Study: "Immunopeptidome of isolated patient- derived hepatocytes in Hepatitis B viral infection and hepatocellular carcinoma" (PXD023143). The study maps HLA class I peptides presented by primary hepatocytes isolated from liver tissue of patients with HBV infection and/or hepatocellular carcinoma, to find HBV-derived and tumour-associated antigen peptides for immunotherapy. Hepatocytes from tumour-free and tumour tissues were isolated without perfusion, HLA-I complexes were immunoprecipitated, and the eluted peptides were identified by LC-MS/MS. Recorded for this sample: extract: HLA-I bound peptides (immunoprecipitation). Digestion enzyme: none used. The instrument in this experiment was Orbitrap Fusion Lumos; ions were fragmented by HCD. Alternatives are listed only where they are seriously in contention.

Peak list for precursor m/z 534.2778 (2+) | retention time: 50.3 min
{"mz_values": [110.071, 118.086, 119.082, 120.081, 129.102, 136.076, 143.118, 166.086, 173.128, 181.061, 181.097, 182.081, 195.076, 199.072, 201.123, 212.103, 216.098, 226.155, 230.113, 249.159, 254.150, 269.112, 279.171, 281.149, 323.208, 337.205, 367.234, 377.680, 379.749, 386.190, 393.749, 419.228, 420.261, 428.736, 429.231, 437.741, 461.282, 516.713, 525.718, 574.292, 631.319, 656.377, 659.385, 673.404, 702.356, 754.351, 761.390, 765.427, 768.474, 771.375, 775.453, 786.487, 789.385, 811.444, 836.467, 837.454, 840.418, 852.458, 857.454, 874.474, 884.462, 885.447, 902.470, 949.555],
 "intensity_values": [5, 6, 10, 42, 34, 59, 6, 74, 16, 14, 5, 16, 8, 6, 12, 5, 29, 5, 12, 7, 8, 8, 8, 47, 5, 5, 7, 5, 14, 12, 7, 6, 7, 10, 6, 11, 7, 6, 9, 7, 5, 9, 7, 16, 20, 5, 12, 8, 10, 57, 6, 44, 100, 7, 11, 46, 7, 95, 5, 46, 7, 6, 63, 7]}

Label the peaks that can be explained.
ion	m/z
imm(F)	120.081
y1	166.086
internal SI-28	173.128
b2-17	199.072
internal SI	201.123
internal AAS-18	212.103
b2	216.098
internal AAS	230.113
y2	279.171
b8-18(2+)	386.190
y4-18	419.228
b6	631.319
b7	702.356
a8	761.390
y7	765.427
b8-18	771.375
b8	789.385
y8	852.458
a9	874.474
b9-18	884.462
b9-17	885.447
b9	902.470

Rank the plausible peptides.
#1 SQSTRAASIF [0.99]

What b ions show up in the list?
b2, b6, b7, b8 and b9.

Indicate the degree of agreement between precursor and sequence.
The m/z should be 534.2776 in theory, so the error is +0.3 ppm.

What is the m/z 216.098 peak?
The annotation at m/z 216.098 is b2, which stands for the first 2 residues (SQ), charge 1+.

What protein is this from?
Eukaryotic translation initiation factor 4B (EIF4B, P23588), residues 352 to 361.